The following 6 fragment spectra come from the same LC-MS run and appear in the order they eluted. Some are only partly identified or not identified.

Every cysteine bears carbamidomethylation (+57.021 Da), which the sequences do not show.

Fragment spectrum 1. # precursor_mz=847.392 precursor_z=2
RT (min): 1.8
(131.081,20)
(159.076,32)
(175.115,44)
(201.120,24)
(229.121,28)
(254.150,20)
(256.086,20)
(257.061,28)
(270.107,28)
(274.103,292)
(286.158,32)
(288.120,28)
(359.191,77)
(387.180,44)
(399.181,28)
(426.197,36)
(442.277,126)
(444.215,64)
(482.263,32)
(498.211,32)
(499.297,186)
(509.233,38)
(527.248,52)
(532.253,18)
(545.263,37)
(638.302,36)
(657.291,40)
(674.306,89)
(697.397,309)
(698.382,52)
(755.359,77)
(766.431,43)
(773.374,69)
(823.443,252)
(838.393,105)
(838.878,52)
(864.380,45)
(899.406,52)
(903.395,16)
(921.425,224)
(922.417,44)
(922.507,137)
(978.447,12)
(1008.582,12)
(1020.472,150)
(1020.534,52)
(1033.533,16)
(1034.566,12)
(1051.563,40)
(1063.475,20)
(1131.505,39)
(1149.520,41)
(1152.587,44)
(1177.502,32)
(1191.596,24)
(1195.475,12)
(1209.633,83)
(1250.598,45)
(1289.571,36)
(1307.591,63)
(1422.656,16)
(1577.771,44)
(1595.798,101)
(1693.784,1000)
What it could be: {"SADLGTEVGS[+79.9663]PTGPAVR": "firm"}
Mods: phosphorylation on S10
Elemental formula: C67H113N20O29P
Theoretical neutral mass: 1692.7720 Da
Intensity explained: 83%
Precursor neutral mass: 1692.769 Da
Order not shown by the fragments: S1-A2, P11-T12, P14-R17
Peaks accounted for:
(131.081,20) a2
(159.076,32) b2
(175.115,44) ?
(201.120,24) ?
(229.121,28) ?
(254.150,20) ?
(256.086,20) ?
(257.061,28) ?
(270.107,28) internal-GTE-H2O
(274.103,292) b3
(286.158,32) ?
(288.120,28) internal-GTE
(359.191,77) a4
(387.180,44) b4
(399.181,28) ?
(426.197,36) b5-H2O
(442.277,126) y4
(444.215,64) b5
(482.263,32) y5-NH3
(498.211,32) ?
(499.297,186) y5
(509.233,38) ?
(527.248,52) b6-H2O
(532.253,18) ?
(545.263,37) b6
(638.302,36) ?
(657.291,40) ?
(674.306,89) b7
(697.397,309) y7
(698.382,52) ?
(755.359,77) b8-H2O
(766.431,43) y8-H3PO4
(773.374,69) b8
(823.443,252) y9-H3PO4
(838.393,105) p-H2O^2
(838.878,52) p-NH3^2
(864.380,45) y8
(899.406,52) b10-H3PO4
(903.395,16) y9-H2O
(921.425,224) y9
(922.417,44) ?
(922.507,137) y10-H3PO4
(978.447,12) ?
(1008.582,12) ?
(1020.472,150) y10
(1020.534,52) ?
(1033.533,16) ?
(1034.566,12) ?
(1051.563,40) y11-H3PO4
(1063.475,20) ?
(1131.505,39) y11-H2O
(1149.520,41) y11
(1152.587,44) y12-H3PO4
(1177.502,32) ?
(1191.596,24) ?
(1195.475,12) b12
(1209.633,83) y13-H3PO4
(1250.598,45) y12
(1289.571,36) y13-H2O
(1307.591,63) y13
(1422.656,16) ?
(1577.771,44) ?
(1595.798,101) ?
(1693.784,1000) p

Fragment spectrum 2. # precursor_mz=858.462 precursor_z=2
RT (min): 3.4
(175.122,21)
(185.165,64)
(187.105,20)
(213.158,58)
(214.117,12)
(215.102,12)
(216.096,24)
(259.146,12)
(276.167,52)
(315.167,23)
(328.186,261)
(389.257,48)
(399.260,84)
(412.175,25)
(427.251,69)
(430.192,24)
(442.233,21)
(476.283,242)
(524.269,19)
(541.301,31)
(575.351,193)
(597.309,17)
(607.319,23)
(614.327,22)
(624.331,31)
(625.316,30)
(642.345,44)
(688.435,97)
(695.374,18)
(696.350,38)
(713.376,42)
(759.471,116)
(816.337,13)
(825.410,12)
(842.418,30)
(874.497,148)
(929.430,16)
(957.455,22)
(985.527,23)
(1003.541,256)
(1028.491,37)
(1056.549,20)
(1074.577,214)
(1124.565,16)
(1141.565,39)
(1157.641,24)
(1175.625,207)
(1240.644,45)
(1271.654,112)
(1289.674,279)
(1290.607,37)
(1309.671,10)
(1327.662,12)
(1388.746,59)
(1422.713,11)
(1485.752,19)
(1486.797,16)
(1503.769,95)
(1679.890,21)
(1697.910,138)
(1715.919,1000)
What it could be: {"DVLVSAQKVPDKCTR": "fair", "DVLVSQAKVPDKCTR": "speculative"}
Two adjacent residues could be the other way round.
Precursor neutral mass: 1714.909 Da
Peaks accounted for, taking the likeliest candidate:
(175.122,21) y1
(185.165,64) ?
(187.105,20) a2
(213.158,58) ?
(214.117,12) ?
(215.102,12) b2
(216.096,24) ?
(259.146,12) ?
(276.167,52) y2
(315.167,23) ?
(328.186,261) b3
(389.257,48) ?
(399.260,84) a4
(412.175,25) ?
(427.251,69) b4
(430.192,24) ?
(442.233,21) ?
(476.283,242) ?
(524.269,19) ?
(541.301,31) ?
(575.351,193) ?
(597.309,17) ?
(607.319,23) ?
(614.327,22) ?
(624.331,31) ?
(625.316,30) ?
(642.345,44) ?
(688.435,97) ?
(695.374,18) b7-H2O
(696.350,38) b7-NH3
(713.376,42) b7
(759.471,116) ?
(816.337,13) ?
(825.410,12) ?
(842.418,30) ?
(874.497,148) ?
(929.430,16) ?
(957.455,22) ?
(985.527,23) y8-H2O
(1003.541,256) y8
(1028.491,37) ?
(1056.549,20) ?
(1074.577,214) ?
(1124.565,16) ?
(1141.565,39) ?
(1157.641,24) ?
(1175.625,207) ?
(1240.644,45) ?
(1271.654,112) y11-H2O
(1289.674,279) y11
(1290.607,37) ?
(1309.671,10) ?
(1327.662,12) ?
(1388.746,59) y12
(1422.713,11) b13-H2O
(1485.752,19) ?
(1486.797,16) ?
(1503.769,95) ?
(1679.890,21) ?
(1697.910,138) ?
(1715.919,1000) p

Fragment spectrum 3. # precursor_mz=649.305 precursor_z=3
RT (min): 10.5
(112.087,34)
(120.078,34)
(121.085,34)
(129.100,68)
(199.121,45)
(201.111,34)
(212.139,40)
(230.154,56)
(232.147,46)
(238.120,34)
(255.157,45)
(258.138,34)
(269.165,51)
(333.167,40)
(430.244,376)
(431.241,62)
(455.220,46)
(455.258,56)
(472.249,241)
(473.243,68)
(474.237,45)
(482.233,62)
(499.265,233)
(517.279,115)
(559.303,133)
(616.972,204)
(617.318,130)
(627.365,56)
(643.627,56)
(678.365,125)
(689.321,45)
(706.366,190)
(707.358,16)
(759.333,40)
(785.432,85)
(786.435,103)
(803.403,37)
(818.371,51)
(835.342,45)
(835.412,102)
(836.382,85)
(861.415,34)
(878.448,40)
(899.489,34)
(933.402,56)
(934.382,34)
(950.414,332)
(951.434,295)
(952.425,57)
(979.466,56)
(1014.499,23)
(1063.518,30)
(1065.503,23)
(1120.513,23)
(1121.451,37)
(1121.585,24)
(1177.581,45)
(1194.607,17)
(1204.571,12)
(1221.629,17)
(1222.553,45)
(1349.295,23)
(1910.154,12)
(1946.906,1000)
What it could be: {"RSLDSFEDLGTKS[+79.9663]PTGR": "good", "RSLDSFEDLGT[+79.9663]KSPTGR": "speculative"}
These differ only in where the modification sits.
Mods: phosphorylation on S13
Elemental formula: C78H129N24O32P
Theoretical neutral mass: 1944.8942 Da
Intensity explained: 35%
Precursor neutral mass: 1944.893 Da
Order not shown by the fragments: R1-D4, S5-F6, E7-D8, T11-S13, P14-R17
Peaks accounted for, taking the likeliest candidate:
(112.087,34) Imm-R-NH3
(120.078,34) Imm-F
(121.085,34) ?
(129.100,68) ?
(199.121,45) ?
(201.111,34) ?
(212.139,40) ?
(230.154,56) ?
(232.147,46) ?
(238.120,34) ?
(255.157,45) ?
(258.138,34) ?
(269.165,51) ?
(333.167,40) ?
(430.244,376) y4
(431.241,62) ?
(455.220,46) b4-NH3
(455.258,56) ?
(472.249,241) b4
(473.243,68) ?
(474.237,45) ?
(482.233,62) ?
(499.265,233) y5-H3PO4
(517.279,115) ?
(559.303,133) ?
(616.972,204) ?
(617.318,130) ?
(627.365,56) y6-H3PO4
(643.627,56) p-NH3^3
(678.365,125) ?
(689.321,45) b6-NH3
(706.366,190) b6
(707.358,16) ?
(759.333,40) ?
(785.432,85) y8-H3PO4
(786.435,103) ?
(803.403,37) ?
(818.371,51) b7-NH3
(835.342,45) ?
(835.412,102) ?
(836.382,85) ?
(861.415,34) ?
(878.448,40) ?
(899.489,34) ?
(933.402,56) b8-NH3
(934.382,34) ?
(950.414,332) b8
(951.434,295) ?
(952.425,57) ?
(979.466,56) y9-NH3
(1014.499,23) ?
(1063.518,30) b9
(1065.503,23) ?
(1120.513,23) b10
(1121.451,37) ?
(1121.585,24) ?
(1177.581,45) ?
(1194.607,17) ?
(1204.571,12) b11-NH3
(1221.629,17) ?
(1222.553,45) y11-H2O
(1349.295,23) ?
(1910.154,12) ?
(1946.906,1000) ?

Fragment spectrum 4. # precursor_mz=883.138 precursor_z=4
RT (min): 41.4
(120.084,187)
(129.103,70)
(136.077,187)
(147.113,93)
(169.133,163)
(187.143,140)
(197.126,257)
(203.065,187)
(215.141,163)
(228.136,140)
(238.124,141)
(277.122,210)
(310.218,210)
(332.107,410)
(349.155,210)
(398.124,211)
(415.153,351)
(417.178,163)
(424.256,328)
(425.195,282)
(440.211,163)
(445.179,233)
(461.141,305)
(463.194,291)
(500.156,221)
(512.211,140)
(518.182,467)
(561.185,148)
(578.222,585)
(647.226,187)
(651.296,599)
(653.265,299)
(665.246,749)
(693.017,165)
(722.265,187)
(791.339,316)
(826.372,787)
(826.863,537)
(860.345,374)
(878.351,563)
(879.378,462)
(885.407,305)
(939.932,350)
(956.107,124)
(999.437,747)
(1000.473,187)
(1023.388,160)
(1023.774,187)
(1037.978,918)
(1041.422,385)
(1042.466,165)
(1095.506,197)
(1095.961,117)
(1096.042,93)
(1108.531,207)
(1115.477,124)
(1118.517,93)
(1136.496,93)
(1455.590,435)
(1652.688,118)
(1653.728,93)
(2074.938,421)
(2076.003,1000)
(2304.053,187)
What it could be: {"SDEEGFGGVYGQNDPVLNPGTEMHPNHPEYDK": "firm"}
Mods: none
Elemental formula: C152H217N41O55S
Theoretical neutral mass: 3528.5164 Da
Intensity explained: 54%
Precursor neutral mass: 3528.523 Da
Order not shown by the fragments: S1-D2, E4-G5, G8-V9, G11-Q12, P15-V16, L17-N18, P19-M23, P25-H27, P28-E29, Y30-D31
Peaks accounted for:
(120.084,187) ?
(129.103,70) y1-H2O
(136.077,187) Imm-Y
(147.113,93) y1
(169.133,163) ?
(187.143,140) ?
(197.126,257) ?
(203.065,187) b2
(215.141,163) ?
(228.136,140) internal-LN
(238.124,141) ?
(277.122,210) ?
(310.218,210) ?
(332.107,410) b3
(349.155,210) ?
(398.124,211) ?
(415.153,351) ?
(417.178,163) ?
(424.256,328) internal-PVLN
(425.195,282) y3
(440.211,163) ?
(445.179,233) ?
(461.141,305) ?
(463.194,291) internal-YGQN
(500.156,221) b5-H2O
(512.211,140) ?
(518.182,467) b5
(561.185,148) ?
(578.222,585) ?
(647.226,187) b6-H2O
(651.296,599) y5
(653.265,299) ?
(665.246,749) b6
(693.017,165) ?
(722.265,187) b7
(791.339,316) ?
(826.372,787) y14^2
(826.863,537) ?
(860.345,374) b9-H2O
(878.351,563) b9
(879.378,462) ?
(885.407,305) ?
(939.932,350) y16^2
(956.107,124) ?
(999.437,747) y8
(1000.473,187) ?
(1023.388,160) b10-H2O
(1023.774,187) ?
(1037.978,918) y18^2
(1041.422,385) b10
(1042.466,165) ?
(1095.506,197) y19^2
(1095.961,117) ?
(1096.042,93) ?
(1108.531,207) ?
(1115.477,124) ?
(1118.517,93) y9-H2O
(1136.496,93) y9
(1455.590,435) b14
(1652.688,118) ?
(1653.728,93) ?
(2074.938,421) y18
(2076.003,1000) ?
(2304.053,187) y20

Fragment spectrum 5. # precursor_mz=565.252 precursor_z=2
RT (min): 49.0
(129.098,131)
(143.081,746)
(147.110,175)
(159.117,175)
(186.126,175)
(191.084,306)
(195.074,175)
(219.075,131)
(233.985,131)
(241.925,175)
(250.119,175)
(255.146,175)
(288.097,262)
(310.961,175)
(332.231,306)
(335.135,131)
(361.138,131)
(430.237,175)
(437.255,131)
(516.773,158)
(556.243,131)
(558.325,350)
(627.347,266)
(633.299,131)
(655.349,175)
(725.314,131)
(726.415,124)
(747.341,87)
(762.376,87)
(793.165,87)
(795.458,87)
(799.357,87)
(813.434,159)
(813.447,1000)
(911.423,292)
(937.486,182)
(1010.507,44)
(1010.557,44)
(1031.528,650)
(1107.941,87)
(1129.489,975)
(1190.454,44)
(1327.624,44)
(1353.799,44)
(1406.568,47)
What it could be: {"SMSVS[+79.9663]PEGKK": "firm"}
Mods: phosphorylation on S5
Elemental formula: C43H77N12O19PS
Theoretical neutral mass: 1128.4886 Da
Intensity explained: 44%
Precursor neutral mass: 1128.489 Da
Order not shown by the fragments: S1-M2, S3-V4, P6-E7, G8-K10
Peaks accounted for:
(129.098,131) ?
(143.081,746) ?
(147.110,175) ?
(159.117,175) ?
(186.126,175) ?
(191.084,306) a2
(195.074,175) ?
(219.075,131) ?
(233.985,131) ?
(241.925,175) ?
(250.119,175) ?
(255.146,175) ?
(288.097,262) b3-H2O
(310.961,175) ?
(332.231,306) y3
(335.135,131) ?
(361.138,131) ?
(430.237,175) ?
(437.255,131) ?
(516.773,158) ?
(556.243,131) p-H2O^2
(558.325,350) y5
(627.347,266) y6-H3PO4
(633.299,131) ?
(655.349,175) ?
(725.314,131) y6
(726.415,124) y7-H3PO4
(747.341,87) ?
(762.376,87) ?
(793.165,87) ?
(795.458,87) ?
(799.357,87) ?
(813.434,159) ?
(813.447,1000) y8-H3PO4
(911.423,292) y8
(937.486,182) ?
(1010.507,44) ?
(1010.557,44) ?
(1031.528,650) ?
(1107.941,87) ?
(1129.489,975) p
(1190.454,44) ?
(1327.624,44) ?
(1353.799,44) ?
(1406.568,47) ?

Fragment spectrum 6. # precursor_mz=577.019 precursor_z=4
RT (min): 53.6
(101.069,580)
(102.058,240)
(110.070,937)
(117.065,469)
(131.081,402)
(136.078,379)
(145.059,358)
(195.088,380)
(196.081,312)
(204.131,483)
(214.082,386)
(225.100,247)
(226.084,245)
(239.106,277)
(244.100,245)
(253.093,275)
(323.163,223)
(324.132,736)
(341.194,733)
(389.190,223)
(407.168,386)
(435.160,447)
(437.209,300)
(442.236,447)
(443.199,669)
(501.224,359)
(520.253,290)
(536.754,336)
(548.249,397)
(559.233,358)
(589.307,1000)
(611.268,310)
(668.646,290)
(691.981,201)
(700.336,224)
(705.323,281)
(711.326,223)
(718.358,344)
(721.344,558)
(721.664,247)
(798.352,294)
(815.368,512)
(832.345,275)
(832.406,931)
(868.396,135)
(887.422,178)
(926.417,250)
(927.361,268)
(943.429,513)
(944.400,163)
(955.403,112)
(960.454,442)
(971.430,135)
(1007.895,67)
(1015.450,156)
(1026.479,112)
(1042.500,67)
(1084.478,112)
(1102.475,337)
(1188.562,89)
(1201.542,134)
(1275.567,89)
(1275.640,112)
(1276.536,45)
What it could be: {"GSSAQADHIYSEVQNEFTHGK": "firm"}
Mods: none
Elemental formula: C98H145N29O36
Theoretical neutral mass: 2304.0407 Da
Intensity explained: 50%
Precursor neutral mass: 2304.047 Da
Order not shown by the fragments: G1-S2, A4-S11, E12-V13, G20-K21
Peaks accounted for:
(101.069,580) Imm-Q
(102.058,240) ?
(110.070,937) Imm-H
(117.065,469) a2
(131.081,402) ?
(136.078,379) Imm-Y
(145.059,358) b2
(195.088,380) internal-HG
(196.081,312) ?
(204.131,483) y2
(214.082,386) b3-H2O
(225.100,247) ?
(226.084,245) ?
(239.106,277) ?
(244.100,245) ?
(253.093,275) internal-DH
(323.163,223) ?
(324.132,736) ?
(341.194,733) y3
(389.190,223) ?
(407.168,386) ?
(435.160,447) ?
(437.209,300) ?
(442.236,447) y4
(443.199,669) internal-FTHG
(501.224,359) ?
(520.253,290) ?
(536.754,336) ?
(548.249,397) ?
(559.233,358) ?
(589.307,1000) y5
(611.268,310) ?
(668.646,290) ?
(691.981,201) y18^3
(700.336,224) y6-H2O
(705.323,281) ?
(711.326,223) y12-NH3^2
(718.358,344) y6
(721.344,558) ?
(721.664,247) ?
(798.352,294) ?
(815.368,512) y7-NH3
(832.345,275) ?
(832.406,931) y7
(868.396,135) ?
(887.422,178) ?
(926.417,250) ?
(927.361,268) ?
(943.429,513) y8-NH3
(944.400,163) ?
(955.403,112) ?
(960.454,442) y8
(971.430,135) ?
(1007.895,67) ?
(1015.450,156) ?
(1026.479,112) ?
(1042.500,67) y9-NH3
(1084.478,112) ?
(1102.475,337) ?
(1188.562,89) y10
(1201.542,134) ?
(1275.567,89) ?
(1275.640,112) ?
(1276.536,45) ?

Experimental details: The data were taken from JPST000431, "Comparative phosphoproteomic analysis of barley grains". Embryos isolated from barley seeds; protein extraction, trypsin digestion, phosphopeptide enrichment by HAMMOC (hydroxy acid-modified metal oxide chromatography); LC-MS/MS on a TripleTOF 5600. The sample: organism: Hordeum vulgare; material: seed embryo; extract: phosphopeptide enrichment (HAMMOC). The protein sample was treated with trypsin for digestion. Data acquired on TripleTOF 5600.